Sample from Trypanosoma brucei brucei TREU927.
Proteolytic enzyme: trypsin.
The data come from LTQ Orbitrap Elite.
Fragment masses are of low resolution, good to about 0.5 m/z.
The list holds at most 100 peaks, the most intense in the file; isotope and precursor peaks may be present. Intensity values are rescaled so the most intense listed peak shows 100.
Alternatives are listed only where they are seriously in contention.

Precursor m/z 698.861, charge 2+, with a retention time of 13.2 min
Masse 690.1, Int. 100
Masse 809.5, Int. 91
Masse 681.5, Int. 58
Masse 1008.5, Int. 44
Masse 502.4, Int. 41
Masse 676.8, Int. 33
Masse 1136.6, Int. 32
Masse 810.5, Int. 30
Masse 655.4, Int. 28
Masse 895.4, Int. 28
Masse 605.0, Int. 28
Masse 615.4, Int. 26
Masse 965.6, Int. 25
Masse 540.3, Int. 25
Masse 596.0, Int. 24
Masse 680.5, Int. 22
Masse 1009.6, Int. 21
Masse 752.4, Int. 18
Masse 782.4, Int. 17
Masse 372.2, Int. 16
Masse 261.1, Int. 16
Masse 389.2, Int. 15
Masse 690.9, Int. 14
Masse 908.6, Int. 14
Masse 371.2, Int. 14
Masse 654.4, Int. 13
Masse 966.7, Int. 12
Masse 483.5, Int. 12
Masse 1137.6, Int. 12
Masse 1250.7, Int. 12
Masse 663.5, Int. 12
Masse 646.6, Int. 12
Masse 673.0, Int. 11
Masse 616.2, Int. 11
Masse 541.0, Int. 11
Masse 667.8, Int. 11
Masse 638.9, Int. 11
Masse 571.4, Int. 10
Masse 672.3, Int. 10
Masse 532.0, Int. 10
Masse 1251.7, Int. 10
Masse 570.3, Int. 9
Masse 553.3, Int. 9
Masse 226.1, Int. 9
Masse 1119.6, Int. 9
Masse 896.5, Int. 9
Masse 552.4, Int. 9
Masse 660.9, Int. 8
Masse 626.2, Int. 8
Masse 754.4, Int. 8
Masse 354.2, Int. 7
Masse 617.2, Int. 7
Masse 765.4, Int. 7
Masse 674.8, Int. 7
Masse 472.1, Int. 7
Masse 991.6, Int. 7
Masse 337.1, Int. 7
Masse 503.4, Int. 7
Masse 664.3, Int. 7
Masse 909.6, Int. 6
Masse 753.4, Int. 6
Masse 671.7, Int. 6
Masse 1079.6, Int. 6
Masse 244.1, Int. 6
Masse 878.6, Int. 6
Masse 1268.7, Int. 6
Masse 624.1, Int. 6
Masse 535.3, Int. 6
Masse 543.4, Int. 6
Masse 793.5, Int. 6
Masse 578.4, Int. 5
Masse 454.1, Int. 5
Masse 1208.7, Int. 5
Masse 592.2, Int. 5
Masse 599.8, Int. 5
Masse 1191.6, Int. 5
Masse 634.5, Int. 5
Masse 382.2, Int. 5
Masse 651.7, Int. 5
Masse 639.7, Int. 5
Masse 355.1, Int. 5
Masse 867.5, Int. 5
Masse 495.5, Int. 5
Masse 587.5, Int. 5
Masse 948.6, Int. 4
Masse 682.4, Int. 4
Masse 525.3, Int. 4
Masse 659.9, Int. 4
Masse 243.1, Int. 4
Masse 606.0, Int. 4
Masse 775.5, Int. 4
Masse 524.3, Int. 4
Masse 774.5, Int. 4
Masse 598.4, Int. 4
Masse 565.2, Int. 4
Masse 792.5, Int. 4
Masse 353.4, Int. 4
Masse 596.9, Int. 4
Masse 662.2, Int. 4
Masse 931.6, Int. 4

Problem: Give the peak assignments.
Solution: y2 at 261.1; y3 at 389.2; y4 at 502.4; y5 at 615.4; y6 at 752.4; y7 at 809.5; y8 at 908.6; y9 at 965.6; y9^2 at 483.5; y10 at 1079.6; y10^2 at 540.3; y11 at 1208.7; y11^2 at 605.0; y12^2 at 655.4; b8 at 782.4; b9 at 895.4; b10 at 1008.5; b11 at 1136.6; b12 at 1250.7; y2-18 at 243.1; y2-17 at 244.1; y3-18 at 371.2; y3-17 at 372.2; y5-17 at 598.4; y7-17 at 792.5; y9-17 at 948.6; y11-17 at 1191.6; b5-17 at 472.1; b6-18 at 570.3; b8-17 at 765.4; b10-17 at 991.6; b11-17 at 1119.6; a8 at 754.4; p-18^2 at 690.1; y4 iso1 at 503.4; y5 iso1 at 616.2; y6 iso1 at 753.4; y7 iso1 at 810.5; b9 iso1 at 896.5; y8 iso1 at 909.6; y9 iso1 at 966.7; b10 iso1 at 1009.6; b11 iso1 at 1137.6; b12 iso1 at 1251.7

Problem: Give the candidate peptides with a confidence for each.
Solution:
1) STENGVGHLLQNK (prob. 0.99)

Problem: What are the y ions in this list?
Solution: y2, y3, y4, y5, y6, y7, y8, y9, y10, y11 and y12.

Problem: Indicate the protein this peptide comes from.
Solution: Uncharacterized protein (30M24.380, Q586P5), residues 434 to 446.

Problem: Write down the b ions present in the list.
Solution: b8, b9, b10, b11 and b12.